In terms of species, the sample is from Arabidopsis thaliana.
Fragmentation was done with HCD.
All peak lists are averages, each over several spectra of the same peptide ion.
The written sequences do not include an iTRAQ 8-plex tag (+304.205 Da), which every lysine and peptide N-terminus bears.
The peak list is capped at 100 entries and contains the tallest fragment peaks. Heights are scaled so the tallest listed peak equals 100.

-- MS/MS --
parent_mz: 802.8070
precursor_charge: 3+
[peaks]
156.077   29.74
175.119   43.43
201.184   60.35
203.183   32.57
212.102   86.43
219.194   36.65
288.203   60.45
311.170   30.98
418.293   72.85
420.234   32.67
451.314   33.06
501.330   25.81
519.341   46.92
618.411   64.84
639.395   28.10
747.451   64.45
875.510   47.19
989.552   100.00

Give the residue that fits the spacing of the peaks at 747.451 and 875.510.
The gap equals 128.059 and corresponds to glutamine (Q), which has a residue mass of 128.059.

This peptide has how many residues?
The peptide is 16 residues long.

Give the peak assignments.
ion	m/z
b6	989.552
int PN	212.102
b1	418.293
b3	618.411
b4	747.451
b5	875.510
b2	519.341
y1	451.314
int PNV	311.170
y3	639.395
b2-H2O	501.330

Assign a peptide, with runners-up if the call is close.
LTVEQNIIIPNVETSK [0.99]